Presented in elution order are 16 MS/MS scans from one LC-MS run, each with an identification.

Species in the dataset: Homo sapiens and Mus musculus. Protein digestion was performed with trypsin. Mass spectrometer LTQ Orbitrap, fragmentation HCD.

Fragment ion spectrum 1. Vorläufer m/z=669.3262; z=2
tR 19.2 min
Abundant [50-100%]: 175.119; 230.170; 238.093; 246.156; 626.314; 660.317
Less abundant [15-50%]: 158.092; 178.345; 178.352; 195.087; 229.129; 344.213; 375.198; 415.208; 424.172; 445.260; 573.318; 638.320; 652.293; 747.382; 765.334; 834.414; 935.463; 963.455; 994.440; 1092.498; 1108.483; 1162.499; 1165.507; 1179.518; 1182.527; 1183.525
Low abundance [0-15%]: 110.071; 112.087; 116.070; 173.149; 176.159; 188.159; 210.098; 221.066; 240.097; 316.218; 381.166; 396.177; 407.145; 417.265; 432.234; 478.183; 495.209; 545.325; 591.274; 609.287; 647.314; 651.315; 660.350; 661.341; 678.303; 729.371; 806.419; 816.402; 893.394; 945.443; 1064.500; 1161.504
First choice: (tmt)-NTQSSSEEAR 99%
Mods: a TMT 6/10/11-plex tag on the N-terminus
Peaks accounted for: 112.09 (imm. R-NH3), 158.09 (y1-NH3), 175.12 (y1), 229.13 (y2-NH3), 230.17 (intact tag), 246.16 (y2), 316.22 (a1), 344.21 (b1), 375.20 (y3), 417.27 (a2), 445.26 (b2), 545.33 (a3), 573.32 (b3), 591.27 (y5), 660.32 (parent-H2O++), 660.35 (b4), 678.30 (y6), 729.37 (b5-H2O), 747.38 (b5), 765.33 (y7), 806.42 (a6), 816.40 (b6-H2O), 834.41 (b6), 893.39 (y8), 935.46 (a7), 945.44 (b7-H2O), 963.46 (b7), 994.44 (y9), 1064.50 (a8), 1092.50 (b8)

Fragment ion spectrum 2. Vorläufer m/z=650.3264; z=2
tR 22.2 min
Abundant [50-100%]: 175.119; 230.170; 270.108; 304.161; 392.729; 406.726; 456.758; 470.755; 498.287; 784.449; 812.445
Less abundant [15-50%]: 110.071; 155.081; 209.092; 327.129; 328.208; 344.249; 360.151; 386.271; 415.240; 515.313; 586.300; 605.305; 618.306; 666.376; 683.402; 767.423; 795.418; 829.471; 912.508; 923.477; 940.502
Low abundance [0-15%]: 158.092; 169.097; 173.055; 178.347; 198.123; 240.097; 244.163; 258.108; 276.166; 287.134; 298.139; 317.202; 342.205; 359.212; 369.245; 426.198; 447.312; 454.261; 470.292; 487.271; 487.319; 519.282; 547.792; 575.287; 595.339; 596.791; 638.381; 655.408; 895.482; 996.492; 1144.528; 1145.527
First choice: (tmt)-SHQGLEDER 90%
Mods: a TMT 6/10/11-plex tag on the N-terminus | Protein match: Inactive glycosyltransferase 25 family member 3 (CERCAM, Q5T4B2)
Peaks accounted for: 110.07 (imm. H), 158.09 (y1-NH3), 175.12 (y1), 230.17 (intact tag), 287.13 (y2-NH3), 304.16 (y2), 317.20 (b1), 454.26 (b2), 996.49 (b7)

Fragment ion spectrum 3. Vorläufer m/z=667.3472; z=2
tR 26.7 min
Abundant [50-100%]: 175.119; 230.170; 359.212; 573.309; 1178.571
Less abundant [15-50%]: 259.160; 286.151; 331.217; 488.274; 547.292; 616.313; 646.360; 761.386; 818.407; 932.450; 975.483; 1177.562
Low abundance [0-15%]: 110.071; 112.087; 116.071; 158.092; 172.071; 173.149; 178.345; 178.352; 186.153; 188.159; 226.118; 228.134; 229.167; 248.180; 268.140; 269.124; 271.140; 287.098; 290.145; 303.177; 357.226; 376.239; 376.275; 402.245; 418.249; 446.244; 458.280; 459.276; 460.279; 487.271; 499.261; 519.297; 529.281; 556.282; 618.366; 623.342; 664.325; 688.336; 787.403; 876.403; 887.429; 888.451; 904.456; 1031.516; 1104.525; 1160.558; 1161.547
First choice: (tmt)-ESTVDGNVQR 99%
Mods: a TMT 6/10/11-plex tag on the N-terminus | Protein match: Glutamate-rich protein 5 (ERICH5, Q6P6B1)
Peaks accounted for: 112.09 (imm. R-NH3), 158.09 (y1-NH3), 172.07 (GN internal), 175.12 (y1), 228.13 (VQ internal), 230.17 (intact tag), 271.14 (GNV internal), 286.15 (y2-NH3), 287.10 (DGN internal), 303.18 (y2), 331.22 (a1), 359.21 (b1), 402.25 (y3), 418.25 (a2), 446.24 (b2), 499.26 (y4-NH3), 519.30 (a3), 529.28 (b3-H2O), 547.29 (b3), 556.28 (y5-NH3), 573.31 (y5), 618.37 (a4), 646.36 (b4), 688.34 (y6), 761.39 (b5), 787.40 (y7), 818.41 (b6), 888.45 (y8), 904.46 (a7), 932.45 (b7), 975.48 (y9), 1031.52 (b8)

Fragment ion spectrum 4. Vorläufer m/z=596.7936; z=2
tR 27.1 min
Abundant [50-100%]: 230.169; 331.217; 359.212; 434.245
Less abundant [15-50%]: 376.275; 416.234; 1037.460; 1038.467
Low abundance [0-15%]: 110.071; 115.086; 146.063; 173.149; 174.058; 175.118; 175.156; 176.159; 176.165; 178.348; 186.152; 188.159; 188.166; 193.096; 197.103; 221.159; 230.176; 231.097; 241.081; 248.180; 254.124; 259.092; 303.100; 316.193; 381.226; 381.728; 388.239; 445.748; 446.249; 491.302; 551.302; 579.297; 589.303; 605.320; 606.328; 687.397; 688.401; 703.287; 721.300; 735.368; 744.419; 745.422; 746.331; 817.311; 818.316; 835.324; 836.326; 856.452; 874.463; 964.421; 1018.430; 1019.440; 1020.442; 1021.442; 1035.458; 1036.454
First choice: (ac)-MEEGGRDK(tmt) 90%
Mods: acetylation on the N-terminus and a TMT 6/10/11-plex tag on K8
Peaks accounted for: 146.06 (a1), 174.06 (b1), 230.17 (intact tag), 303.10 (b2), 376.28 (y1), 381.23 (y5++), 445.75 (y6++), 491.30 (y2), 687.40 (y4-NH3), 744.42 (y5-NH3), 817.31 (b7)

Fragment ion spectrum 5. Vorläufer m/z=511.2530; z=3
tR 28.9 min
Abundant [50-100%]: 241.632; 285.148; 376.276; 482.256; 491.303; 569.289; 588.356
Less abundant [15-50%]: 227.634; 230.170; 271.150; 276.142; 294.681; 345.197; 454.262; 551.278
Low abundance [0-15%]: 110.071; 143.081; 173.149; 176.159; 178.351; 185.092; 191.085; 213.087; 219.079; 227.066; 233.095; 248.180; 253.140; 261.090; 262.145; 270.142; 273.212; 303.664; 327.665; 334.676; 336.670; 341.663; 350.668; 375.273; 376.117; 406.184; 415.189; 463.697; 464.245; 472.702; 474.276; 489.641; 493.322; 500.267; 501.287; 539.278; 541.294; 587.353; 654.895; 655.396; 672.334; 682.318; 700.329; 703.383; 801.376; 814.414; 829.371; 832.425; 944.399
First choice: (tmt)-DHSMEDPDK(tmt) 99%
Mods: a TMT 6/10/11-plex tag on the N-terminus and a TMT 6/10/11-plex tag on K9
Peaks accounted for: 110.07 (imm. H), 185.09 (DP-CO internal), 191.09 (SM-CO internal), 213.09 (DP internal), 219.08 (SM internal), 230.17 (intact tag), 233.10 (ME-CO internal), 241.63 (b2++), 261.09 (ME internal), 276.14 (b3-H2O++), 285.15 (b3++), 294.68 (y3++), 341.66 (b4-H2O++), 345.20 (b1), 350.67 (b4++), 376.12 (MED internal), 376.28 (y1), 406.18 (b5-H2O++), 415.19 (b5++), 454.26 (a2), 463.70 (b6-H2O++), 464.25 (b2-H2O), 472.70 (b6++), 474.28 (y2-NH3), 482.26 (b2), 491.30 (y2), 541.29 (a3), 551.28 (b3-H2O), 569.29 (b3), 588.36 (y3), 672.33 (a4), 682.32 (b4-H2O), 700.33 (b4), 703.38 (y4), 801.38 (a5), 814.41 (y5-H2O), 829.37 (b5), 832.43 (y5), 944.40 (b6)

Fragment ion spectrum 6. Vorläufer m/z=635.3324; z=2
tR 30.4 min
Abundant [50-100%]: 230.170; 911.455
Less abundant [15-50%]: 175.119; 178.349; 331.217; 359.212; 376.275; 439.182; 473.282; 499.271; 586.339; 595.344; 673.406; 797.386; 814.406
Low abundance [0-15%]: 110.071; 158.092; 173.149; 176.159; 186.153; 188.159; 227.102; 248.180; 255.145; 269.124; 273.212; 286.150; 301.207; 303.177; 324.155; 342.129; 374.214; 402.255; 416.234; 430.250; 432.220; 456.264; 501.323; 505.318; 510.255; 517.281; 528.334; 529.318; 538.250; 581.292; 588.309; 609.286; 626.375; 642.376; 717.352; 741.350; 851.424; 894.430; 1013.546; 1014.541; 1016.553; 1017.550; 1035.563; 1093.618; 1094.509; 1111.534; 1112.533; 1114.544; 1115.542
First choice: (tmt)-EPPEDVAQR 99%
Mods: a TMT 6/10/11-plex tag on the N-terminus | Protein match: tRNA (guanine(26)-N(2))-dimethyltransferase (TRMT1, Q9NXH9)
Peaks accounted for: 158.09 (y1-NH3), 175.12 (y1), 230.17 (intact tag), 286.15 (y2-NH3), 303.18 (y2), 324.16 (PPE internal), 331.22 (a1), 342.13 (PED internal), 359.21 (b1), 374.21 (y3), 439.18 (PPED internal), 456.26 (b2), 473.28 (y4), 538.25 (PPEDV internal), 588.31 (y5), 609.29 (PPEDVA internal), 717.35 (y6), 797.39 (b5), 814.41 (y7), 894.43 (y8-NH3), 911.46 (y8)

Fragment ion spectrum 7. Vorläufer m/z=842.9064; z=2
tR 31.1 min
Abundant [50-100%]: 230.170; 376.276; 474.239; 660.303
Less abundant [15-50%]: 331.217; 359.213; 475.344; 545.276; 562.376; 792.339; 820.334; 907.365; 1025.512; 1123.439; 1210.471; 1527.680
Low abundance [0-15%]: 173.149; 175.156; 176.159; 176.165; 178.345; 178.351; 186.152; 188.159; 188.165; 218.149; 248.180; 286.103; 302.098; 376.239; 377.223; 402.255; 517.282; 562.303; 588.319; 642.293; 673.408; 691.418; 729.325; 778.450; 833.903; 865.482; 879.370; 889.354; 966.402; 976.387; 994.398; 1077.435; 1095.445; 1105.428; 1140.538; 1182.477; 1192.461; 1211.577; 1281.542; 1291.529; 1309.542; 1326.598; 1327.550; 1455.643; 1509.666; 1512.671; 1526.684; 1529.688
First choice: (tmt)-EDADC(cam)SSESVK(tmt) 99%
Mods: a TMT 6/10/11-plex tag on the N-terminus, carbamidomethylation on C5 and a TMT 6/10/11-plex tag on K11 | Protein match: Macrophage scavenger receptor types I and II (Msr1, P30204)
Peaks accounted for: 230.17 (intact tag), 302.10 (DAD internal), 331.22 (a1), 359.21 (b1), 376.28 (y1), 474.24 (b2), 475.34 (y2), 517.28 (a3), 545.28 (b3), 562.38 (y3), 642.29 (b4-H2O), 660.30 (b4), 673.41 (y4-H2O), 691.42 (y4), 778.45 (y5), 792.34 (a5), 820.33 (b5), 833.90 (parent-H2O++), 865.48 (y6), 879.37 (a6), 889.35 (b6-H2O), 907.37 (b6), 966.40 (a7), 976.39 (b7-H2O), 994.40 (b7), 1025.51 (y7), 1095.45 (a8), 1105.43 (b8-H2O), 1123.44 (b8), 1140.54 (y8), 1182.48 (a9), 1192.46 (b9-H2O), 1210.47 (b9), 1211.58 (y9), 1281.54 (a10), 1291.53 (b10-H2O), 1309.54 (b10), 1326.60 (y10)

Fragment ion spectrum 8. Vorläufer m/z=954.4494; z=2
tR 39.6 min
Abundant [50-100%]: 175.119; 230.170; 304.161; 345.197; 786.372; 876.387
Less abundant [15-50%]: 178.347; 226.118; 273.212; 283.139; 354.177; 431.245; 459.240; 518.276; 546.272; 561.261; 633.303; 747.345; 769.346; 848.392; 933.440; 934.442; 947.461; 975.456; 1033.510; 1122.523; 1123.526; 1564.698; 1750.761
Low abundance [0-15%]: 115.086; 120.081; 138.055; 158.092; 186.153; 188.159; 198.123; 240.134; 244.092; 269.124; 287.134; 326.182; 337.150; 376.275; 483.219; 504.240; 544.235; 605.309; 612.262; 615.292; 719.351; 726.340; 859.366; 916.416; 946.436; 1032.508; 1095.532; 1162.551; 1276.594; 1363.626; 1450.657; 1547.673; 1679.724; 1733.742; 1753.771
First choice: (tmt)-DNSSNEVFPQGAEER 99%
Mods: a TMT 6/10/11-plex tag on the N-terminus | Protein match: Vezatin (VEZT, Q9HBM0)
Peaks accounted for: 120.08 (imm. F), 158.09 (y1-NH3), 175.12 (y1), 198.12 (PQ-CO internal), 226.12 (PQ internal), 230.17 (intact tag), 244.09 (NE internal), 283.14 (PQG internal), 287.13 (y2-NH3), 304.16 (y2), 345.20 (b1), 354.18 (PQGA internal), 431.25 (a2), 459.24 (b2), 483.22 (PQGAE internal), 504.24 (y4), 518.28 (a3), 544.24 (y5-NH3), 546.27 (b3), 561.26 (y5), 605.31 (a4), 612.26 (PQGAEE internal), 615.29 (b4-H2O), 633.30 (b4), 719.35 (a5), 747.35 (b5), 769.35 (y7-NH3), 786.37 (y7), 848.39 (a6), 859.37 (b6-NH3), 876.39 (b6), 916.42 (y8-NH3), 933.44 (y8), 947.46 (a7), 975.46 (b7), 1032.51 (y9), 1122.52 (b8), 1123.53 (b8 13C)

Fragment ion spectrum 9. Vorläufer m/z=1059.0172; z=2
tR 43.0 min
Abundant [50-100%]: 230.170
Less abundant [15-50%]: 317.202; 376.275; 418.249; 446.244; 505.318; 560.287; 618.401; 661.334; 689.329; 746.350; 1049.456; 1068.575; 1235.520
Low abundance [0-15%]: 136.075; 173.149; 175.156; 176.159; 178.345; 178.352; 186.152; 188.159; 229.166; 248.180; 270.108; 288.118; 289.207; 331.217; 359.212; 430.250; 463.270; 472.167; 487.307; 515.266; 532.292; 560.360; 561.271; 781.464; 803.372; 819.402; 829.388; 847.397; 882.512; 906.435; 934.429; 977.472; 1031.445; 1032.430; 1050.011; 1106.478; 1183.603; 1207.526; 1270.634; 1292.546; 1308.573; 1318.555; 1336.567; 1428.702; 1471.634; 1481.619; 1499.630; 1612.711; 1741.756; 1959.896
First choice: (tmt)-SENEGTSDGETYIEK(tmt) 99%
Mods: a TMT 6/10/11-plex tag on the N-terminus and a TMT 6/10/11-plex tag on K15 | Protein match: Kinesin-like protein KIF13A (KIF13A, Q9H1H9)
Peaks accounted for: 136.08 (imm. Y), 230.17 (intact tag), 270.11 (EGT-H2O internal), 288.12 (EGT internal), 289.21 (a1), 317.20 (b1), 376.28 (y1), 418.25 (a2), 446.24 (b2), 487.31 (y2-H2O), 505.32 (y2), 532.29 (a3), 560.29 (b3), 618.40 (y3), 661.33 (a4), 689.33 (b4), 746.35 (b5), 781.46 (y4), 819.40 (a6), 829.39 (b6-H2O), 847.40 (b6), 882.51 (y5), 906.44 (a7), 934.43 (b7), 1031.45 (b8-H2O), 1032.43 (b8-NH3), 1049.46 (b8), 1050.01 (parent-H2O++), 1068.58 (y7), 1106.48 (b9), 1183.60 (y8), 1207.53 (a10), 1235.52 (b10), 1270.63 (y9), 1308.57 (a11), 1318.56 (b11-H2O), 1336.57 (b11), 1428.70 (y11), 1471.63 (a12), 1481.62 (b12-H2O), 1499.63 (b12), 1612.71 (b13), 1741.76 (b14)

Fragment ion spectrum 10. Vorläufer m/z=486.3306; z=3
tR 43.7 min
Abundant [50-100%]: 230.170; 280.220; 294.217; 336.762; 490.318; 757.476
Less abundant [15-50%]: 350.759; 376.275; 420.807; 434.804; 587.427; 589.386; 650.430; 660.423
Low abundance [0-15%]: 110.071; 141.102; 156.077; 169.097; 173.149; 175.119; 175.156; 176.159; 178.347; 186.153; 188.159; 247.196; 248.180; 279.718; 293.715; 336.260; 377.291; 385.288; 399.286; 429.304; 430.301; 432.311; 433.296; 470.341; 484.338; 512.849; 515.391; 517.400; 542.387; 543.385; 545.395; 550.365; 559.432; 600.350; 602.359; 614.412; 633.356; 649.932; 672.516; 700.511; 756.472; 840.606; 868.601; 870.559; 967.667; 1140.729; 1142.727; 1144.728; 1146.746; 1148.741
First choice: (tmt)-K(tmt)IPAVGGK(tmt) 99%
Mods: a TMT 6/10/11-plex tag on the N-terminus, a TMT 6/10/11-plex tag on K1 and a TMT 6/10/11-plex tag on K8
Peaks accounted for: 141.10 (PA-CO internal), 169.10 (PA internal), 230.17 (intact tag), 294.22 (b1++), 350.76 (b2++), 376.28 (y1), 399.29 (b3++), 433.30 (y2), 434.80 (b4++), 484.34 (b5++), 490.32 (y3), 512.85 (b6++), 559.43 (a1), 587.43 (b1), 589.39 (y4), 660.42 (y5), 672.52 (a2), 700.51 (b2), 757.48 (y6), 840.61 (a4), 868.60 (b4), 870.56 (y7), 967.67 (b5)

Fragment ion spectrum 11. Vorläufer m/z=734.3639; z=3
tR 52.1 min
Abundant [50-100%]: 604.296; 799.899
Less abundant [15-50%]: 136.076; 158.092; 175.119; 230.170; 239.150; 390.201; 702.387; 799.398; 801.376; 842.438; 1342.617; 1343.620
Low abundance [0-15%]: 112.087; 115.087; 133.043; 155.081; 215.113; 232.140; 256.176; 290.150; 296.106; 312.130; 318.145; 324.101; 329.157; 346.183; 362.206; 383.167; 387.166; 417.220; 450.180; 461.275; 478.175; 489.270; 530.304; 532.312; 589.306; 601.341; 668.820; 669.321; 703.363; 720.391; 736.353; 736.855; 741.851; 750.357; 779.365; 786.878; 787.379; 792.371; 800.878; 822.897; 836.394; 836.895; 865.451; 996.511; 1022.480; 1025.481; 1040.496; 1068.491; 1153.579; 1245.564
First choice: (tmt)-C(cam)VDVRPGYC(cam)YTALANGR 99%
Mods: a TMT 6/10/11-plex tag on the N-terminus, carbamidomethylation on C1 and carbamidomethylation on C9 | Protein match: Fibrillin-1 (Fbn1, Q61554)
Peaks accounted for: 112.09 (imm. R-NH3), 133.04 (imm. C(cam)), 136.08 (imm. Y), 155.08 (PG internal), 158.09 (y1-NH3), 175.12 (y1), 215.11 (y2-NH3), 230.17 (intact tag), 232.14 (y2), 256.18 (VR internal), 296.11 (YC(cam)-CO internal), 318.15 (PGY internal), 324.10 (YC(cam) internal), 329.16 (y3-NH3), 346.18 (y3), 362.21 (a1), 390.20 (b1), 417.22 (y4), 461.28 (a2), 478.18 (PGYC(cam) internal), 489.27 (b2), 530.30 (y5), 601.34 (y6), 604.30 (b3), 668.82 (b9++), 669.32 (b9++ 13C), 702.39 (y7), 703.36 (b4), 750.36 (b10++), 799.40 (y14++), 800.88 (b11++), 801.38 (b11++ 13C), 836.39 (b12++), 836.90 (b12++ 13C), 842.44 (b5-NH3), 865.45 (y8), 996.51 (b7-NH3), 1025.48 (y9), 1245.56 (y11), 1342.62 (y12), 1343.62 (y12 13C)

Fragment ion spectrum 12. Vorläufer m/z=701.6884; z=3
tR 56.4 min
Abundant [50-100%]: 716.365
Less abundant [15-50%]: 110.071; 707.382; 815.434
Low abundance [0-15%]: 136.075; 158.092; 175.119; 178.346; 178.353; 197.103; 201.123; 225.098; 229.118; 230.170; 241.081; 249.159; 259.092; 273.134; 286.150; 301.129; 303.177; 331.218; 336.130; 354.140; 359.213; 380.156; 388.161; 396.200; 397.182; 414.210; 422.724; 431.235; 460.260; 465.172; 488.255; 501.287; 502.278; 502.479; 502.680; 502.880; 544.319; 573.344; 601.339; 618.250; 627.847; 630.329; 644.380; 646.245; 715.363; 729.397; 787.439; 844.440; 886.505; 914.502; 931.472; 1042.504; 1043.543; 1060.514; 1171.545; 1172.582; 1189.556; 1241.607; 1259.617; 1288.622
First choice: (tmt)-EELDVVEESHYIQQR 99%
Mods: a TMT 6/10/11-plex tag on the N-terminus | Protein match: DNA excision repair protein ERCC-6-like (ERCC6L, Q2NKX8)
Peaks accounted for: 110.07 (imm. H), 136.08 (imm. Y), 158.09 (y1-NH3), 175.12 (y1), 197.10 (SH-CO internal), 201.12 (LD-CO internal), 225.10 (SH internal), 229.12 (LD internal), 230.17 (intact tag), 241.08 (EE-H2O internal), 259.09 (EE internal), 273.13 (HY-CO internal), 286.15 (y2-NH3), 301.13 (HY internal), 303.18 (y2), 331.22 (a1), 336.13 (ESH-H2O internal), 354.14 (ESH internal), 359.21 (b1), 388.16 (SHY internal), 414.21 (y3-NH3), 422.72 (y6++), 431.24 (y3), 460.26 (a2), 488.26 (b2), 544.32 (y4), 573.34 (a3), 601.34 (b3), 707.38 (y5), 716.37 (b4), 787.44 (a5), 815.43 (b5), 844.44 (y6), 886.51 (a6), 914.50 (b6), 931.47 (y7), 1042.50 (y8-H2O), 1043.54 (b7), 1060.51 (y8), 1171.55 (y9-H2O), 1172.58 (b8), 1189.56 (y9), 1241.61 (b9-H2O), 1259.62 (b9), 1288.62 (y10)

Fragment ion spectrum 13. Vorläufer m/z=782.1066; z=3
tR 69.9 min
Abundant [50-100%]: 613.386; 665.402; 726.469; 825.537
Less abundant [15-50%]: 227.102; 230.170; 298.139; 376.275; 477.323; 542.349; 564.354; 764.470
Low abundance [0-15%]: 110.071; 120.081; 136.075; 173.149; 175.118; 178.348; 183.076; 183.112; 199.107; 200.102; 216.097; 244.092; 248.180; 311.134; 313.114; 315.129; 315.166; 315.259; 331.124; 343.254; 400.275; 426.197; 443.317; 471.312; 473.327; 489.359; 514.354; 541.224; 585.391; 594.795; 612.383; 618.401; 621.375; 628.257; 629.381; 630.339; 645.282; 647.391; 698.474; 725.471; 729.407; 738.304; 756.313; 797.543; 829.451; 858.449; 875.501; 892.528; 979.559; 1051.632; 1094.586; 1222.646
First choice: (tmt)-LGAAALVPEAQDSQVTSTK(tmt) 99%
Mods: a TMT 6/10/11-plex tag on the N-terminus and a TMT 6/10/11-plex tag on K19 | Protein match: Uncharacterized protein C19orf47 (C19orf47, Q8N9M1)
Peaks accounted for: 199.11 (PE-CO internal), 200.10 (AQ internal), 216.10 (SQ internal), 227.10 (PE internal), 230.17 (intact tag), 244.09 (QD internal), 298.14 (PEA internal), 313.11 (QDS-H2O internal), 315.13 (AQD internal), 315.17 (SQV internal), 315.26 (a1), 331.12 (QDS internal), 343.25 (b1), 376.28 (y1), 400.28 (b2), 426.20 (PEAQ internal), 443.32 (a3), 471.31 (b3), 477.32 (y2), 514.35 (a4), 541.22 (PEAQD internal), 542.35 (b4), 564.35 (y3), 585.39 (a5), 613.39 (b5), 628.26 (PEAQDS internal), 647.39 (y4-H2O), 665.40 (y4), 698.47 (a6), 726.47 (b6), 764.47 (y5), 797.54 (a7), 825.54 (b7), 875.50 (y6-NH3), 892.53 (y6), 979.56 (y7), 1051.63 (b9), 1094.59 (y8), 1222.65 (y9)

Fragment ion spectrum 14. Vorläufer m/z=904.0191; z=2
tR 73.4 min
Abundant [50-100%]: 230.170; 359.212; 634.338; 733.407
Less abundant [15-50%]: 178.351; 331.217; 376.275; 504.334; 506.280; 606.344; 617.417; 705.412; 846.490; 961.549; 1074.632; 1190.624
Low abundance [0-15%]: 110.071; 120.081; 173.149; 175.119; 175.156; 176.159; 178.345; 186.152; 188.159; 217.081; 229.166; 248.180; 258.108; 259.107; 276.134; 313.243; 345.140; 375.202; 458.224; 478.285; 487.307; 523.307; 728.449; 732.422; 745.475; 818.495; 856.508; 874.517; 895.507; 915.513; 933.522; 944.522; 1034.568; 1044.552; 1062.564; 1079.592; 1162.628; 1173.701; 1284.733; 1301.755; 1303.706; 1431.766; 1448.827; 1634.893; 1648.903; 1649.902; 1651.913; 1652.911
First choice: (tmt)-EFQVISEQLQK(tmt) 99%
Mods: a TMT 6/10/11-plex tag on the N-terminus and a TMT 6/10/11-plex tag on K11
Peaks accounted for: 120.08 (imm. F), 217.08 (SE internal), 230.17 (intact tag), 258.11 (EQ internal), 276.13 (FQ internal), 331.22 (a1), 345.14 (SEQ internal), 359.21 (b1), 375.20 (FQV internal), 376.28 (y1), 458.22 (ISEQ internal), 478.29 (a2), 487.31 (y2-NH3), 504.33 (y2), 506.28 (b2), 606.34 (a3), 617.42 (y3), 634.34 (b3), 705.41 (a4), 728.45 (y4-NH3), 733.41 (b4), 745.48 (y4), 818.50 (a5), 846.49 (b5), 856.51 (y5-H2O), 874.52 (y5), 895.51 (parent-NH3++), 915.51 (b6-H2O), 933.52 (b6), 944.52 (y6-NH3), 961.55 (y6), 1034.57 (a7), 1044.55 (b7-H2O), 1062.56 (b7), 1074.63 (y7), 1162.63 (a8), 1173.70 (y8), 1190.62 (b8), 1284.73 (y9-NH3), 1301.76 (y9), 1303.71 (b9), 1431.77 (b10), 1448.83 (y10)

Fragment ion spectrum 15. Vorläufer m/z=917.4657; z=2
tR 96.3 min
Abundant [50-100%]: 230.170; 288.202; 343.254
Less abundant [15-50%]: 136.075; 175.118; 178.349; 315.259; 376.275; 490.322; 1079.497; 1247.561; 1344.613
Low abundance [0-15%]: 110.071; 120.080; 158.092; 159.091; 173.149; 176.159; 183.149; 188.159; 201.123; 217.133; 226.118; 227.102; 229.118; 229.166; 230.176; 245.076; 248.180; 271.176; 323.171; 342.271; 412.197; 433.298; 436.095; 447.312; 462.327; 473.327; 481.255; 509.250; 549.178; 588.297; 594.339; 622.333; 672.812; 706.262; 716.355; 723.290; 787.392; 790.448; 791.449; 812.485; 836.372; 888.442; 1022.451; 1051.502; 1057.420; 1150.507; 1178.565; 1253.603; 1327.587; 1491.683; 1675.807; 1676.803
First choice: (tmt)-LFPPQWIC(cam)C(cam)DIR 99%
Mods: a TMT 6/10/11-plex tag on the N-terminus, carbamidomethylation on C8 and carbamidomethylation on C9
Peaks accounted for: 120.08 (imm. F), 158.09 (y1-NH3), 159.09 (imm. W), 175.12 (y1), 201.12 (DI-CO internal), 226.12 (PQ internal), 229.12 (DI internal), 230.17 (intact tag), 271.18 (y2-NH3), 288.20 (y2), 315.26 (a1), 323.17 (PPQ internal), 343.25 (b1), 412.20 (PQW internal), 436.10 (C(cam)C(cam)D internal), 462.33 (a2), 490.32 (b2), 509.25 (PPQW internal), 549.18 (IC(cam)C(cam)D internal), 622.33 (PPQWI internal), 672.81 (y10++), 706.26 (y5-NH3), 723.29 (y5), 812.49 (b5), 836.37 (y6), 1022.45 (y7), 1150.51 (y8), 1247.56 (y9), 1327.59 (y10-NH3), 1344.61 (y10), 1491.68 (y11)

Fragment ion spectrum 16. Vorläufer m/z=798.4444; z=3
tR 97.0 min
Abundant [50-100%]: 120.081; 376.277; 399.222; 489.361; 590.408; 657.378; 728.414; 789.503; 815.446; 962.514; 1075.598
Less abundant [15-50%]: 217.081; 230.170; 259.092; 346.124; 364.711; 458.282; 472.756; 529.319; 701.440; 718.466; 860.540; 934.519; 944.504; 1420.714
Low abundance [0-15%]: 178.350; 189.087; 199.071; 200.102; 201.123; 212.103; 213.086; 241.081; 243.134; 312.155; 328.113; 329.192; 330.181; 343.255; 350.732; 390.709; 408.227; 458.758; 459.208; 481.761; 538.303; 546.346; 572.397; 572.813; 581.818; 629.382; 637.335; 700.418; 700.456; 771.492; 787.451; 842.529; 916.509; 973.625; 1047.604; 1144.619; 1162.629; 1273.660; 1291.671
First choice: (tmt)-LDAQASFLSEELAAQTIK(tmt) 99%
Mods: a TMT 6/10/11-plex tag on the N-terminus and a TMT 6/10/11-plex tag on K18 | Protein match: Inter-alpha-trypsin inhibitor heavy chain H1 (Itih1, Q61702)
Peaks accounted for: 120.08 (imm. F), 189.09 (SE-CO internal), 199.07 (SE-H2O internal), 200.10 (AQ internal), 201.12 (LS internal), 217.08 (SE internal), 230.17 (intact tag), 241.08 (EE-H2O internal), 243.13 (EL internal), 259.09 (EE internal), 328.11 (SEE-H2O internal), 343.26 (b1), 346.12 (SEE internal), 350.73 (y4-H2O++), 376.28 (y1), 458.28 (b2), 459.21 (LSEE internal), 489.36 (y2), 529.32 (b3), 572.40 (y3-H2O), 590.41 (y3), 629.38 (a4), 657.38 (b4), 700.42 (a5), 700.46 (y4-H2O), 701.44 (y4-NH3), 718.47 (y4), 728.41 (b5), 771.49 (y5-H2O), 787.45 (a6), 789.50 (y5), 815.45 (b6), 842.53 (y6-H2O), 860.54 (y6), 934.52 (a7), 944.50 (b7-H2O), 962.51 (b7), 973.63 (y7), 1047.60 (a8), 1075.60 (b8), 1144.62 (b9-H2O), 1162.63 (b9), 1273.66 (b10-H2O), 1291.67 (b10), 1420.71 (b11)